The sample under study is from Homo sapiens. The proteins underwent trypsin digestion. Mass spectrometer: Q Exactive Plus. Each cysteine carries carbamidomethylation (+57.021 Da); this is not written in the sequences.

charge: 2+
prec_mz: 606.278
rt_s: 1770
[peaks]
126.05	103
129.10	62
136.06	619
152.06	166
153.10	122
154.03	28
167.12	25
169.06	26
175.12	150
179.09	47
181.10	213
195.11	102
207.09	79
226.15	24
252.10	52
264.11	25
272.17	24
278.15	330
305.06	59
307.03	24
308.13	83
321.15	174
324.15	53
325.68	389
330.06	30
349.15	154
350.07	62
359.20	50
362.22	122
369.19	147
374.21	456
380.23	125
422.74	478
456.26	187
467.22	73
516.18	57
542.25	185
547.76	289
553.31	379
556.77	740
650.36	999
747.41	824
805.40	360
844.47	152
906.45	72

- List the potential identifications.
  EGT[Phospho]PPPPPPSR
Match confidence: 0.99
Next best: -

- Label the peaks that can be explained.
  internal PP-CO = 167.12 | b2-H2O+ = 169.06 | y1+ = 175.12 | internal PP = 195.11 | y6++ = 325.68 | b3-H2O+ = 350.07 | y3+ = 359.20 | y7++ = 374.21 | y8++ = 422.74 | y4+ = 456.26 | y5+ = 553.31 | y6+ = 650.36 | y7+ = 747.41 | y8+ = 844.47

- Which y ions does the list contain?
  y1, y3, y4, y5, y6, y7 and y8.

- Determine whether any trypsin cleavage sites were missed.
  There are none.

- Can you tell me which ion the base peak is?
  m/z 650.36: y6+, the last 6 residues (PPPPSR), charge 1+.